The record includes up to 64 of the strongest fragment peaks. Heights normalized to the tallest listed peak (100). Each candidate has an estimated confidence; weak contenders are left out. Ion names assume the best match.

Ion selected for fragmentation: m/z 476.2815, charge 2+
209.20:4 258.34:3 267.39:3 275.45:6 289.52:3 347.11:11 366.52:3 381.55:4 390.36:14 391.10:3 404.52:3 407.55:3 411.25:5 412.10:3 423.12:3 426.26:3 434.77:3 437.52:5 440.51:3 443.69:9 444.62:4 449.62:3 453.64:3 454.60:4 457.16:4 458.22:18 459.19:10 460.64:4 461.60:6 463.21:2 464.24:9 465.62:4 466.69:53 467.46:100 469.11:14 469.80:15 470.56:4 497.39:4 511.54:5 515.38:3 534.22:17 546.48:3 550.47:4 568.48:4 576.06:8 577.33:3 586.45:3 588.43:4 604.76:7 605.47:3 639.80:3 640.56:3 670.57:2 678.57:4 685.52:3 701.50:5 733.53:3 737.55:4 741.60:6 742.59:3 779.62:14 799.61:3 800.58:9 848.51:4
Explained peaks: 550.47 (y5), 678.57 (y6), 779.62 (y7), 390.36 (y7++), 515.38 (b5), 586.45 (b6), 685.52 (b7), 467.46 (prec-H2O++)
Call: TATQLAVNK(+6)
Chance of being right: 99%
Mods: a heavy SILAC label on K9
Calculated monoisotopic mass: 950.5492 Da
Error: -0.8 ppm
Share of listed intensity explained: 30%
Observed mass: 950.548 Da

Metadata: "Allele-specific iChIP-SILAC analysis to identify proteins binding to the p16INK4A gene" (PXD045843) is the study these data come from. Organism(s): Homo sapiens. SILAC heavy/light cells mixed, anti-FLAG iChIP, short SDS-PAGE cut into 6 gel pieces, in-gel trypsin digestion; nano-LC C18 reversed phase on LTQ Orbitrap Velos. Conditions of this sample: strain: HCT116; material: cells; treatment: anti-FLAG immunoprecipitation (iChIP of p16INK4A locus). The protease here was trypsin. Fragmentation was carried out by CID, with LTQ Orbitrap Velos as the instrument. Expect fragment mass errors of up to 0.5 m/z.